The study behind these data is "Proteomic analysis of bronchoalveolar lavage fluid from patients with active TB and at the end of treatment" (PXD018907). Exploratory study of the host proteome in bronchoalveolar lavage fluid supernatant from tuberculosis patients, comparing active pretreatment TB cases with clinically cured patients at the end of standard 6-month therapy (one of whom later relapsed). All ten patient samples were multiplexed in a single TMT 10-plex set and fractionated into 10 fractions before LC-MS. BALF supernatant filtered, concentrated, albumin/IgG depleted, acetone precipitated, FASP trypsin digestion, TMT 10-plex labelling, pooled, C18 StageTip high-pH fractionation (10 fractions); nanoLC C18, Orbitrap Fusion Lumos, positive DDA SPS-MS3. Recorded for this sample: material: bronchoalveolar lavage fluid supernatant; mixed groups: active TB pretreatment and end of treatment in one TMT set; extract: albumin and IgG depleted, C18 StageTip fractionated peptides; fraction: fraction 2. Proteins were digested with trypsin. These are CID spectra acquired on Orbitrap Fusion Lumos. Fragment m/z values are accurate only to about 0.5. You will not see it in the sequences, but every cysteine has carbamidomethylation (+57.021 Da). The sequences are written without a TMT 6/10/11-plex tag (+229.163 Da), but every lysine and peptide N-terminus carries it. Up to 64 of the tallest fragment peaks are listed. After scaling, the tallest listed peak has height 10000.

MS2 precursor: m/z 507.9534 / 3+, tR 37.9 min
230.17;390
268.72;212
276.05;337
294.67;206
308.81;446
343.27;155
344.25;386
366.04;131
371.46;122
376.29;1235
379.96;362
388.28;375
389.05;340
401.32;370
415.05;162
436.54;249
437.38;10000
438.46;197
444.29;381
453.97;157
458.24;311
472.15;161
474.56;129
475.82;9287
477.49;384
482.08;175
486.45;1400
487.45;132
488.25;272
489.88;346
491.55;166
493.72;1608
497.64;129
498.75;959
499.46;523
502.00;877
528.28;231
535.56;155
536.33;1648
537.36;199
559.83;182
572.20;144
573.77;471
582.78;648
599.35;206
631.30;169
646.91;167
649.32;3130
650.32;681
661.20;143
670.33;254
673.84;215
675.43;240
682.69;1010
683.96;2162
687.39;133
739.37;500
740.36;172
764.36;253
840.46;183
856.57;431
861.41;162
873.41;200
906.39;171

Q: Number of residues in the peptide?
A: Peptide length = 9 residues.

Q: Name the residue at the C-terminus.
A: Lysine, K.

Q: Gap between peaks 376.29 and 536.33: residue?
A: The residue matching the gap of 160.04 is cysteine (C) with carbamidomethylation, residue mass 160.03.

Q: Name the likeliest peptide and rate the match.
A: RTEAADLCK
Confidence: confident

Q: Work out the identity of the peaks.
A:
  268.72 y(2)++
  308.81 b(3)++
  344.25 b(4)++
  376.29 y(1)
  379.96 b(5)++
  437.38 b(6)++
  493.72 b(7)++
  502.00 prec-H2O+++
  536.33 y(2)
  537.36 y(2) 13C
  573.77 b(8)++
  599.35 b(3)-NH3
  649.32 y(3)
  650.32 y(3) 13C
  764.36 y(4)
  873.41 b(6)

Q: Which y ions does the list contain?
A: y1, y2, y3 and y4.

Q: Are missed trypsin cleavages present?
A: The missed-cleavage count is 1, with no cut after R1.